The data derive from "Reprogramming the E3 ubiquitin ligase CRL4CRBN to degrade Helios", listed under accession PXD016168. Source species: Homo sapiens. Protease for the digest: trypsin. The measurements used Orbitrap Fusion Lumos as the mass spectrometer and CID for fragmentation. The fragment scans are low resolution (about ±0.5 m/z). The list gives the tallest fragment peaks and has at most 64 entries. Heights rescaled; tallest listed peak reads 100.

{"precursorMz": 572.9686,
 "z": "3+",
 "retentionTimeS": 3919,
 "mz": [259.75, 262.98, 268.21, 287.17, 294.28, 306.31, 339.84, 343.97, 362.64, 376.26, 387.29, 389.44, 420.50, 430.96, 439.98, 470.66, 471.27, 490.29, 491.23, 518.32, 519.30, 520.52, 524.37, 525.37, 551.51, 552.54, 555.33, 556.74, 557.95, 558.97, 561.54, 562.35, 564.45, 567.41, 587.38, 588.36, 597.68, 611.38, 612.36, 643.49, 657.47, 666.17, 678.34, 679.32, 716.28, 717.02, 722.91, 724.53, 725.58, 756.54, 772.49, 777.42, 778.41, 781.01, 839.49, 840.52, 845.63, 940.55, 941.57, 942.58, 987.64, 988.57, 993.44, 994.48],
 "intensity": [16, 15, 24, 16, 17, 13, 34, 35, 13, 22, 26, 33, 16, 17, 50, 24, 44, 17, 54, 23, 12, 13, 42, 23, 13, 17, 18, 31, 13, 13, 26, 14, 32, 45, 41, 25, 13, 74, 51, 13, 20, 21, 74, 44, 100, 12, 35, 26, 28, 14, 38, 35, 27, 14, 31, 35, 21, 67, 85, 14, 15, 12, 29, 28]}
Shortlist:
#1 [+229.1629]-SSNC[+57.0215]VTDISHLVR | 99%
Theoretical neutral mass: 1715.8828 Da | Bond coverage: 8 of 12 | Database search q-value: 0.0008 | Source protein: Nuclear autoantigenic sperm protein (NASP, P49321) | Observed mass: 1715.884 Da | Order taken from the database: S1-N3, L11-R13
Identified fragments: 306.31 y5++, 376.26 a2+, 387.29 y3+, 420.50 y7++, 430.96 b6-H2O++, 439.98 b6++, 490.29 a3+, 518.32 b3+, 520.52 y9++, 524.37 y4+, 611.38 y5+, 666.17 b10++, 678.34 b4+, 724.53 y6+, 777.42 b5+, 839.49 y7+, 940.55 y8+, 993.44 b7+